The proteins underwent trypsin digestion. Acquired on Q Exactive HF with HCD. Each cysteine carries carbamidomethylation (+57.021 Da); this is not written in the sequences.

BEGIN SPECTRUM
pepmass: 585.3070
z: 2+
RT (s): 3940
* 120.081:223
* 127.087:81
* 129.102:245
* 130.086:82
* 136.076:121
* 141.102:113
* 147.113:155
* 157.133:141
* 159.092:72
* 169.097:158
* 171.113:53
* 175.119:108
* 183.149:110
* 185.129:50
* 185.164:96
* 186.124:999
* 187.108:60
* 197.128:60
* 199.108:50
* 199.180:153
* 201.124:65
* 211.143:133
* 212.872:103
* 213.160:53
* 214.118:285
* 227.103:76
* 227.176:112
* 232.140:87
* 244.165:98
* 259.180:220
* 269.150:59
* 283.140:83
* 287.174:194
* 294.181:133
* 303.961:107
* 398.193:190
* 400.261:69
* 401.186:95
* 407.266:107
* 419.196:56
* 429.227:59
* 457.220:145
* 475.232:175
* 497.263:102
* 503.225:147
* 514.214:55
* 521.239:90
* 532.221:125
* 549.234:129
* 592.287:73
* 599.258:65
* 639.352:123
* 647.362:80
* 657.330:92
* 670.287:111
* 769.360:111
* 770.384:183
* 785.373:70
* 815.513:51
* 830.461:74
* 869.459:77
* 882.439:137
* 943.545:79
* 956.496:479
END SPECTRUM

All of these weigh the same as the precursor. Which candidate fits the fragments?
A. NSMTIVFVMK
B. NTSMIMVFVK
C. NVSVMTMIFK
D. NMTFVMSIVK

NVSVMTMIFK, option C. Matches among the b and y ions: 1 for A, 1 for B, 8 for C and 1 for D.

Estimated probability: 0.99
Peak assignments: 186.12 -> a2; 956.50 -> y8; 214.12 -> b2; 129.10 -> y1-18; 120.08 -> imm. F; 770.38 -> y6; 147.11 -> y1; 294.18 -> y2; 639.35 -> y5; 407.27 -> y3; 283.14 -> b3-18; 130.09 -> y1-17; 869.46 -> y7; 419.20 -> internal SVMT